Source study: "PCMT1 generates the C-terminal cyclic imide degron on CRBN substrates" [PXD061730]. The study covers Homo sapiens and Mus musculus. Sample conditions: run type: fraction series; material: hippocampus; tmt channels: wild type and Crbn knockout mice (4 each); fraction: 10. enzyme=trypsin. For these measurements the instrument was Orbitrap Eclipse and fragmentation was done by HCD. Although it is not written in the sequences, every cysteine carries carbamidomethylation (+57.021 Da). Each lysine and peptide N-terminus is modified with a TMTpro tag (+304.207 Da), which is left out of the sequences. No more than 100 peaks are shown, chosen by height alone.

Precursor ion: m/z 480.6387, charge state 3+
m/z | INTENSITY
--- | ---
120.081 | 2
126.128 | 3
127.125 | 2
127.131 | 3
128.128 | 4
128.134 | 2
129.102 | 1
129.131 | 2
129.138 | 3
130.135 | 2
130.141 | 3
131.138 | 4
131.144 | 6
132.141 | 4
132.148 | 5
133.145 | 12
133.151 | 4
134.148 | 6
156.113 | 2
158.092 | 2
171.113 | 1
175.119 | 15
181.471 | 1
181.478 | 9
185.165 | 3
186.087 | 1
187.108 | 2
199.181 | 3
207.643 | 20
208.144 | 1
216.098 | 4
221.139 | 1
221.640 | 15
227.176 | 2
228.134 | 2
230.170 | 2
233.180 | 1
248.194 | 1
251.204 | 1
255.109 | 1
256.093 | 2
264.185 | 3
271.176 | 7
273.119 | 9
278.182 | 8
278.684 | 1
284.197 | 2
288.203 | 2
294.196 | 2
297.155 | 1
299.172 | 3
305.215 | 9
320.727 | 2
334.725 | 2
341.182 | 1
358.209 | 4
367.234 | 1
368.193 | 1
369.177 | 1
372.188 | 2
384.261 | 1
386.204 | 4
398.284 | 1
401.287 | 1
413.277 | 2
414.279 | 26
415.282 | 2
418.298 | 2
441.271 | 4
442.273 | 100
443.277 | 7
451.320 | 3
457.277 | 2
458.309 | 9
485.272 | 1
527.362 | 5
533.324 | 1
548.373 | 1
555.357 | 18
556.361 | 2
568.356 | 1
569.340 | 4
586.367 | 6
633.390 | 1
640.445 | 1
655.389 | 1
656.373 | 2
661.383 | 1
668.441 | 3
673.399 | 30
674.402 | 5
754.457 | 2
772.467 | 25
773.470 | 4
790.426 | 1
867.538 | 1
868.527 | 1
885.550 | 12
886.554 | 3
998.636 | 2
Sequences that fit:
#1 HILVSQGLIR, high, 99%
PTMs: only the fixed ones
Formula: C59[13C]7H115N17[15N]2O16
Monoisotopic mass: 1438.8945 Da
Error: -0.1 ppm
Cleavages seen: 9 of 9
Order not shown by the fragments: none
Explained peaks: 175.119 -> y1, 288.203 -> y2, 401.287 -> y3, 458.309 -> y4, 586.367 -> y5, 673.399 -> y6, 772.467 -> y7, 885.550 -> y8, 998.636 -> y9, 442.273 -> b1, 221.640 -> b1 2+, 555.357 -> b2, 278.182 -> b2 2+, 668.441 -> b3, 334.725 -> b3 2+, 384.261 -> b4 2+, 158.092 -> y1-NH3, 271.176 -> y2-NH3, 569.340 -> y5-NH3, 655.389 -> y6-H2O, 656.373 -> y6-NH3, 754.457 -> y7-H2O, 867.538 -> y8-H2O, 868.527 -> y8-NH3, 414.279 -> a1, 527.362 -> a2, 640.445 -> a3, 171.113 -> int GL, 186.087 -> int QG, 187.108 -> int VS, 199.181 -> int IL-CO, 216.098 -> int SQ, 227.176 -> int IL, 255.109 -> int SQG-H2O, 273.119 -> int SQG, 284.197 -> int GLI, 299.172 -> int QGL, 372.188 -> int VSQG, 386.204 -> int SQGL, 413.277 -> int ILVS, 305.215 -> whole tag, 126.128 -> reporter ion, 127.125 -> reporter ion, 127.131 -> reporter ion, 128.128 -> reporter ion, 128.134 -> reporter ion, 129.131 -> reporter ion, 129.138 -> reporter ion, 130.135 -> reporter ion, 130.141 -> reporter ion, 131.138 -> reporter ion, 131.144 -> reporter ion, 132.141 -> reporter ion, 132.148 -> reporter ion, 133.145 -> reporter ion, 133.151 -> reporter ion, 134.148 -> reporter ion, 278.684 -> b2 2+ isotope, 415.282 -> a1 isotope, 443.277 -> b1 isotope, 556.361 -> b2 isotope, 674.402 -> y6 isotope, 773.470 -> y7 isotope, 886.554 -> y8 isotope